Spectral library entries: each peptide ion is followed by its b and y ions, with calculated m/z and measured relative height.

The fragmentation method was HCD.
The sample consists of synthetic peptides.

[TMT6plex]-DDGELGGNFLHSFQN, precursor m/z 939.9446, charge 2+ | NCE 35
m/z 133.061 (I=2) (y1)
m/z 261.119 (I=9) (y2)
m/z 345.197 (I=35) (b1)
m/z 460.224 (I=71) (b2)
m/z 517.246 (I=8) (b3)
m/z 632.279 (I=27) (y5)
m/z 646.288 (I=51) (b4)
m/z 692.838 (I=44) (b11²⁺)
m/z 736.354 (I=38) (b12²⁺)
m/z 745.363 (I=6) (y6)
m/z 759.372 (I=36) (b5)
m/z 809.889 (I=8) (b13²⁺)
m/z 816.394 (I=19) (b6)
m/z 873.415 (I=26) (b7)
m/z 873.918 (I=11) (b14²⁺)
m/z 892.431 (I=3) (y7)
m/z 987.458 (I=100) (b8)
m/z 1134.526 (I=79) (b9)
m/z 1247.611 (I=71) (b10)

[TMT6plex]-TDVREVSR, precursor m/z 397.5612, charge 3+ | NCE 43
m/z 175.119 (I=66) (y1)
m/z 262.151 (I=20) (y2)
m/z 323.685 (I=7) (y5²⁺)
m/z 331.218 (I=31) (b1)
m/z 351.211 (I=7) (b4²⁺)
m/z 361.219 (I=25) (y3)
m/z 373.219 (I=38) (y6²⁺)
m/z 415.732 (I=3) (b5²⁺)
m/z 430.733 (I=2) (y7²⁺)
m/z 446.245 (I=100) (b2)
m/z 490.262 (I=42) (y4)
m/z 545.313 (I=6) (b3)

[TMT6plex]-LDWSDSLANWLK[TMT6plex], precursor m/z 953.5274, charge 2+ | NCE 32
m/z 343.254 (I=28) (b1)
m/z 376.276 (I=72) (y1)
m/z 458.281 (I=100) (b2)
m/z 489.360 (I=32) (y2)
m/z 644.361 (I=17) (b3)
m/z 675.439 (I=28) (y3)
m/z 731.393 (I=14) (b4)
m/z 789.482 (I=26) (y4)
m/z 846.419 (I=74) (b5)
m/z 860.519 (I=25) (y5)
m/z 933.452 (I=18) (b6)
m/z 973.603 (I=10) (y6)
m/z 1046.536 (I=21) (b7)
m/z 1060.635 (I=62) (y7)
m/z 1117.573 (I=25) (b8)
m/z 1175.662 (I=13) (y8)
m/z 1231.616 (I=34) (b9)
m/z 1262.694 (I=22) (y9)
m/z 1417.695 (I=23) (b10)
m/z 1448.774 (I=50) (y10)
m/z 1530.779 (I=20) (b11)
m/z 1563.800 (I=22) (y11)

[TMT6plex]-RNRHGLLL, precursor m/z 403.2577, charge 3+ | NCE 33
m/z 132.102 (I=49) (y1)
m/z 193.639 (I=3) (b1²⁺)
m/z 245.186 (I=18) (y2)
m/z 250.661 (I=2) (b2²⁺)
m/z 328.711 (I=13) (b3²⁺)
m/z 386.271 (I=2) (b1)
m/z 411.751 (I=5) (y7²⁺)
m/z 425.751 (I=51) (b5²⁺)
m/z 482.294 (I=100) (b6²⁺)
m/z 500.314 (I=3) (b2)
m/z 538.836 (I=30) (b7²⁺)
m/z 552.350 (I=5) (y5)
m/z 656.415 (I=3) (b3)
m/z 708.452 (I=2) (y6)

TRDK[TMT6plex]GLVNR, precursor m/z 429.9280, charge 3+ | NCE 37
m/z 175.119 (I=100) (y1)
m/z 258.156 (I=5) (b2)
m/z 289.162 (I=9) (y2)
m/z 365.724 (I=4) (b4²⁺)
m/z 373.183 (I=15) (b3)
m/z 388.230 (I=21) (y3)
m/z 394.235 (I=17) (b5²⁺)
m/z 450.777 (I=47) (b6²⁺)
m/z 458.301 (I=35) (y6²⁺)
m/z 500.311 (I=18) (b7²⁺)
m/z 501.314 (I=11) (y4)
m/z 515.814 (I=58) (y7²⁺)
m/z 557.333 (I=34) (b8²⁺)
m/z 558.336 (I=56) (y5)

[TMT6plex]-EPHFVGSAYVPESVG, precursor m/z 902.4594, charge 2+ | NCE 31
m/z 175.108 (I=3) (y2)
m/z 262.140 (I=7) (y3)
m/z 359.213 (I=14) (b1)
m/z 391.182 (I=2) (y4)
m/z 456.266 (I=1) (b2)
m/z 488.235 (I=86) (y5)
m/z 492.261 (I=30) (b7²⁺)
m/z 527.780 (I=95) (b8²⁺)
m/z 587.304 (I=6) (y6)
m/z 593.324 (I=17) (b3)
m/z 609.311 (I=100) (b9²⁺)
m/z 658.845 (I=39) (b10²⁺)
m/z 707.372 (I=1) (b11²⁺)
m/z 740.393 (I=18) (b4)
m/z 771.893 (I=3) (b12²⁺)
m/z 815.409 (I=2) (b13²⁺)
m/z 839.461 (I=21) (b5)
m/z 896.483 (I=6) (b6)
m/z 983.515 (I=6) (b7)
m/z 1054.552 (I=20) (b8)
m/z 1217.615 (I=50) (b9)
m/z 1316.684 (I=57) (b10)

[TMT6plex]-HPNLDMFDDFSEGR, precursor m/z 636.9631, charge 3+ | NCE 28
m/z 175.119 (I=2) (y1)
m/z 232.140 (I=5) (y2)
m/z 289.666 (I=29) (b3²⁺)
m/z 346.208 (I=10) (b4²⁺)
m/z 361.183 (I=3) (y3)
m/z 367.229 (I=27) (b1)
m/z 403.722 (I=100) (b5²⁺)
m/z 448.215 (I=10) (y4)
m/z 469.242 (I=19) (b6²⁺)
m/z 486.707 (I=2) (y8²⁺)
m/z 542.776 (I=3) (b7²⁺)
m/z 552.227 (I=1) (y9²⁺)
m/z 578.325 (I=5) (b3)
m/z 595.283 (I=13) (y5)
m/z 600.289 (I=8) (b8²⁺)
m/z 657.803 (I=9) (b9²⁺)
m/z 691.409 (I=2) (b4)
m/z 710.310 (I=15) (y6)
m/z 771.830 (I=5) (y13²⁺)
m/z 806.436 (I=12) (b5)
m/z 825.337 (I=27) (y7)
m/z 937.476 (I=6) (b6)
m/z 972.406 (I=17) (y8)
m/z 1103.446 (I=7) (y9)
m/z 1218.473 (I=5) (y10)
m/z 1331.557 (I=1) (y11)

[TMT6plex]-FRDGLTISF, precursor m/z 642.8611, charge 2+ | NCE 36
m/z 166.086 (I=59) (y1)
m/z 253.118 (I=81) (y2)
m/z 353.198 (I=10) (b4²⁺)
m/z 366.202 (I=2) (y3)
m/z 377.239 (I=5) (b1)
m/z 409.740 (I=15) (b5²⁺)
m/z 460.264 (I=100) (b6²⁺)
m/z 516.806 (I=52) (b7²⁺)
m/z 533.340 (I=4) (b2)
m/z 560.322 (I=67) (b8²⁺)
m/z 648.367 (I=13) (b3)
m/z 705.388 (I=5) (b4)
m/z 818.472 (I=18) (b5)
m/z 908.484 (I=7) (y8)
m/z 919.520 (I=69) (b6)
m/z 1032.604 (I=19) (b7)
m/z 1119.636 (I=5) (b8)